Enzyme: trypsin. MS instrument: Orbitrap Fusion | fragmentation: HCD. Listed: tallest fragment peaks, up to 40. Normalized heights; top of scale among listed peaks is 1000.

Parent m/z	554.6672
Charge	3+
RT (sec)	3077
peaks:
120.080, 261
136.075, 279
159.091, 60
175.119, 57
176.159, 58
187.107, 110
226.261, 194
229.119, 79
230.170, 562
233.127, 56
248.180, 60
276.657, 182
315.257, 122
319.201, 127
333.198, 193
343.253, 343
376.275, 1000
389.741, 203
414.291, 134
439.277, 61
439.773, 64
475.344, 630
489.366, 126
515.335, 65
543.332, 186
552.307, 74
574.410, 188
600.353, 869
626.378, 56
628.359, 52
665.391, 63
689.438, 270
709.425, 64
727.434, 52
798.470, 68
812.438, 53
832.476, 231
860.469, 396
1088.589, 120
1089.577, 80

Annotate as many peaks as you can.
136.075 is Y immonium; 229.119 is internal ID; 230.170 is cleaved tag; 315.257 is a1; 343.253 is b1; 376.275 is y1; 414.291 is b2; 475.344 is y2; 515.335 is a3; 543.332 is b3; 574.410 is y3; 600.353 is b4; 689.438 is y4; 832.476 is a6; 860.469 is b6; 1088.589 is b8

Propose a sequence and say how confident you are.
[TMT6plex]-IAEGPYIDVVK[TMT6plex] 99%

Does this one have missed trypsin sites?
No, none.